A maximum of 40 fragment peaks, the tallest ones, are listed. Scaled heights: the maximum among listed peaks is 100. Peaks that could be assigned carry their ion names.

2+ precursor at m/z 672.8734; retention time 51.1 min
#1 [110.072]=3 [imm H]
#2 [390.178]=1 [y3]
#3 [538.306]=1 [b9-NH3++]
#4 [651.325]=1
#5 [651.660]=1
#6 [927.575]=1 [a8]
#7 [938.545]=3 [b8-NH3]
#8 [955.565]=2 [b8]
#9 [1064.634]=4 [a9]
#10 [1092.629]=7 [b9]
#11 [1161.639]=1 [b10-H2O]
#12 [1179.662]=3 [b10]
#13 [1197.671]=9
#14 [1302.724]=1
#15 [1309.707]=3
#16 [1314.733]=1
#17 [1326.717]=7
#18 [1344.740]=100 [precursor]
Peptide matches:
1. RLRSLESLHSF	highly likely
PTMs: none
Precursor error: +0.9 ppm
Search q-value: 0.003
Protein match: Plectin (PLEC, Q15149)
Location: 748-758
Taxon: Homo sapiens

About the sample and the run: The sample is from Homo sapiens. Sample details: extract: MHC class I immunoprecipitated peptides. Was there a digestion step? No, the peptides were measured without protease treatment. Recorded on orbitrap.